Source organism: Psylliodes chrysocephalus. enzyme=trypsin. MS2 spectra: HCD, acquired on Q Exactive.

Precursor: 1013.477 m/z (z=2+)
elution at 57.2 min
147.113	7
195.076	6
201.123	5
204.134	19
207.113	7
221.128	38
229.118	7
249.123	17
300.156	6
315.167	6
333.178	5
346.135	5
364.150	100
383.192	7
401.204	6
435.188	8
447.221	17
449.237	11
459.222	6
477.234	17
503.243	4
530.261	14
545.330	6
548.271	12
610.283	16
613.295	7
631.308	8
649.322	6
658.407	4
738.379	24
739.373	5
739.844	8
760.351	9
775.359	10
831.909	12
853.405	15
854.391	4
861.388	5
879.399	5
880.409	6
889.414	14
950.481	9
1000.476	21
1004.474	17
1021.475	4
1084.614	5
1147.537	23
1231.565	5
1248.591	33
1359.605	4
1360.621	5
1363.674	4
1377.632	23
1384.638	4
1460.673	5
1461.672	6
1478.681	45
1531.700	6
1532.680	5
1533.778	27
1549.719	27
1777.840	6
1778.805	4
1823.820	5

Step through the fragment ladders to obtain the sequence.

The 2+ precursor at m/z 1013.477 corresponds to a neutral mass of 2024.939 Da.

We read the y series from the C-terminus, starting from water plus a proton (19.018):
y1 147.113: +128.095 = K
y2 204.134: +57.021 = G
y3 333.178: +129.044 = E
y4 447.221: +114.043 = N
y5 610.283: +163.062 = Y
y6 738.379: +128.096 = K
y7 853.405: +115.026 = D
y8 1000.476: +147.071 = F
y9 1147.537: +147.061 = F
y10 1248.591: +101.054 = T
y11 1377.632: +129.041 = E
y12 1478.681: +101.049 = T
y13 1549.719: +71.038 = A
y15 1777.840: +228.121 = possibly D + L/I, or E + V (order not shown)
From the last y ion to the whole peptide (MH+): 248.11 = possibly F + T (order not shown)

b ions in order from the N-terminus, measured from a proton (1.007):
b2 249.123: +248.116 = possibly F + T (order not shown)
b3 364.150: +115.027 = D
b4 477.234: +113.084 = L/I
b5 548.271: +71.037 = A
b6 649.322: +101.051 = T

These singly charged ions give only part of the sequence: [248.116 Da]DLATETFFDKYNEGK. L stands for leucine or isoleucine, which have the same mass.

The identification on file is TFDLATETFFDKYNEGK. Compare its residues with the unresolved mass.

TF weighs 248.116, for the gap of 248.116.
Peptide mass: 2024.937 Da (calculated).

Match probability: 99%
Ion assignments: {"b3": 364.150, "y12": 1478.681, "a2": 221.128, "y10": 1248.591, "y13": 1549.719, "y6": 738.379, "y11": 1377.632, "y9": 1147.537, "y8": 1000.476, "y2": 204.134, "b2": 249.123, "b4": 477.234, "y4": 447.221, "precursor-H2O^2": 1004.474, "y5": 610.283, "y7": 853.405, "b5-H2O": 530.261, "y15^2": 889.414, "y14^2": 831.909, "b5": 548.271, "a4": 449.237, "y13^2": 775.359, "b7-H2O": 760.351, "b6-H2O": 631.308, "y12^2": 739.844, "internal DL": 229.118, "y1": 147.113, "y3-H2O": 315.167, "y15-H2O^2": 880.409, "b4-H2O": 459.222, "y15": 1777.840, "internal DLAT": 401.204, "b6": 649.322, "internal DLA": 300.156, "y12-H2O isotope": 1461.672, "y13-H2O": 1531.700, "internal DL-CO": 201.123, "y10-NH3": 1231.565, "y12-H2O": 1460.673, "y3": 333.178, "y13-NH3": 1532.680}